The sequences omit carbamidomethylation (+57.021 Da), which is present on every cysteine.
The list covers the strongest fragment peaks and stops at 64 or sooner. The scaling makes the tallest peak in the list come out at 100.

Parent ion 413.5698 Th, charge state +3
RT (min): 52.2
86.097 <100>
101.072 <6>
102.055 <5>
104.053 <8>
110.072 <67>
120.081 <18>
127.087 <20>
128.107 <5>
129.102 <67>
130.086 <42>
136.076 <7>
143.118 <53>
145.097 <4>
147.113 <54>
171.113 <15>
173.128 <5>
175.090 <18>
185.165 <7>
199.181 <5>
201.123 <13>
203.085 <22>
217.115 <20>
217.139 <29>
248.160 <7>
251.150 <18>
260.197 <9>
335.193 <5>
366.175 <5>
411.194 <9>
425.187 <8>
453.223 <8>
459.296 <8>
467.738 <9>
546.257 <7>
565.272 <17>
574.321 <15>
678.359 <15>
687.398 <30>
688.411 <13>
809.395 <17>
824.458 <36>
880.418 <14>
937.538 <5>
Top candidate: VAMIHLDQALK (99%)
Modified residues: none | Monoisotopic mass: 1237.6853 Da | Matched intensity: 68% | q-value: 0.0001 | Protein match: DNA polymerase I (polA, A0AAX1K1A8) | Species: Streptococcus mutans | Neutral mass: 1237.688 Da | Order taken from the database: V1-A2, Q8-A9
Peak annotations: 147.113 y1, 260.197 y2, 459.296 y4, 574.321 y5, 687.398 y6, 824.458 y7, 937.538 y8, 171.113 b2, 129.102 y1-H2O, 130.086 y1-NH3, 143.118 a2, 175.090 internal AM-CO, 203.085 internal AM, 251.150 internal IH, 366.175 internal HLD, 86.097 L/I immonium, 101.072 Q immonium, 104.053 M immonium, 110.072 H immonium

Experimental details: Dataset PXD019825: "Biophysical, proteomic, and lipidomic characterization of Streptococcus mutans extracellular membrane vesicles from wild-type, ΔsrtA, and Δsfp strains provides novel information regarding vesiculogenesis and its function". Sampled organism(s): Streptococcus mutans serotype C. The sample: material: cytoplasmic membrane; medium: Terleckyj defined medium; genotype: srtA deletion. Proteins were subjected to digestion with trypsin. These spectra were measured on Q Exactive HF.